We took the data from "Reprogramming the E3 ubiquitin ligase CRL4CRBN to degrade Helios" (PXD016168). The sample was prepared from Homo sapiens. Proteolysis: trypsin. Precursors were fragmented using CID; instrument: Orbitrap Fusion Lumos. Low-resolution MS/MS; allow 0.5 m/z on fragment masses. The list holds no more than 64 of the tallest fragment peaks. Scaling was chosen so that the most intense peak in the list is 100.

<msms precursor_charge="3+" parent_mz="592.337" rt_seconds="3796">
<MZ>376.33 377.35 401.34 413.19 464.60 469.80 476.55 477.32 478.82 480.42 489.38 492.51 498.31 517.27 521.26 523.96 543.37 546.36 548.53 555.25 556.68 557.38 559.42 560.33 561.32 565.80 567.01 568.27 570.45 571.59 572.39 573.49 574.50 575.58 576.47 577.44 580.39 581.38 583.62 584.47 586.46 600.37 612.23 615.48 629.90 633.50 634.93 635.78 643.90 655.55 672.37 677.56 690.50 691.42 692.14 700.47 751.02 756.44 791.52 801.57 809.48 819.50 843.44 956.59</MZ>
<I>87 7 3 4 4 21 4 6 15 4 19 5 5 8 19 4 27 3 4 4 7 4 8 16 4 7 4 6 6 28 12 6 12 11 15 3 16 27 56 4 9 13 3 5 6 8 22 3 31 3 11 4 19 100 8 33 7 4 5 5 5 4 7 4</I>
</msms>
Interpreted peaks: [(376.33, "y1"), (377.35, "y1 13C"), (469.80, "b8-H2O++"), (478.82, "b8++"), (489.38, "y2"), (517.27, "b3"), (543.37, "b9++"), (559.42, "y3-NH3"), (560.33, "a4"), (576.47, "y3"), (577.44, "y3 13C"), (586.46, "precursor-H2O+++"), (600.37, "b11++"), (615.48, "y4-H2O"), (629.90, "y11++"), (633.50, "y4"), (634.93, "b12-H2O++"), (643.90, "b12++"), (690.50, "y5"), (691.42, "b13-H2O++"), (700.47, "b13++"), (756.44, "b6"), (819.50, "y6"), (843.44, "b7"), (956.59, "b8")]
Sequence: [TMT6plex]-SEAAPASLEGGSLK[TMT6plex]
P(correct): 0.99
Modified residues: a TMT 6/10/11-plex tag on the N-terminus and a TMT 6/10/11-plex tag on K14 | Molecular formula: C71[13C]8H133N17[15N]2O26 | Monoisotopic mass: 1773.9878 Da | Bonds covered: 9 of 13 | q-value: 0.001 | Species: Homo sapiens | Observed mass: 1773.989 Da | Order not fixed by the main ion series: S1-A3, A4-A6